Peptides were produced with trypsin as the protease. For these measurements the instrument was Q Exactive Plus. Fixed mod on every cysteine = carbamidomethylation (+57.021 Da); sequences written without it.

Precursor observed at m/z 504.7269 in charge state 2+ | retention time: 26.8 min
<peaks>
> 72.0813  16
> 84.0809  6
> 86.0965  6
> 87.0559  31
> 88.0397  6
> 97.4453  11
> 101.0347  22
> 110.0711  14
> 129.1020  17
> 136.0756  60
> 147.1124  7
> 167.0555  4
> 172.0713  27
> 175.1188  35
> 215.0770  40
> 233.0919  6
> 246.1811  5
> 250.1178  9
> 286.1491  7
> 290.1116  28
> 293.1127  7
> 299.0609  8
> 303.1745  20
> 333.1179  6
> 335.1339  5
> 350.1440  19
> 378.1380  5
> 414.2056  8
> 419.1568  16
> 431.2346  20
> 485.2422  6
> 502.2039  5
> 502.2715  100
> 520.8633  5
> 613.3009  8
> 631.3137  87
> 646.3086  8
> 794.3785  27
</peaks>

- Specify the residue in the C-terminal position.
  Arginine, symbol R.

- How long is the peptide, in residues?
  8 residues.

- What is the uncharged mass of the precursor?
  A neutral mass of 1007.439 Da follows from (m/z − 1.00728) × 2.

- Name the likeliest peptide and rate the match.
  [Carbamyl]-GNYEAQQR, high, 90%

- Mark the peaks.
  m/z 87.0559: N immonium
m/z 101.0347: b1
m/z 136.0756: Y immonium
m/z 175.1188: y1
m/z 215.0770: b2
m/z 286.1491: y2-NH3
m/z 293.1127: YE internal
m/z 303.1745: y2
m/z 350.1440: a3
m/z 378.1380: b3
m/z 414.2056: y3-NH3
m/z 431.2346: y3
m/z 485.2422: y4-NH3
m/z 502.2715: y4
m/z 613.3009: y5-H2O
m/z 631.3137: y5
m/z 794.3785: y6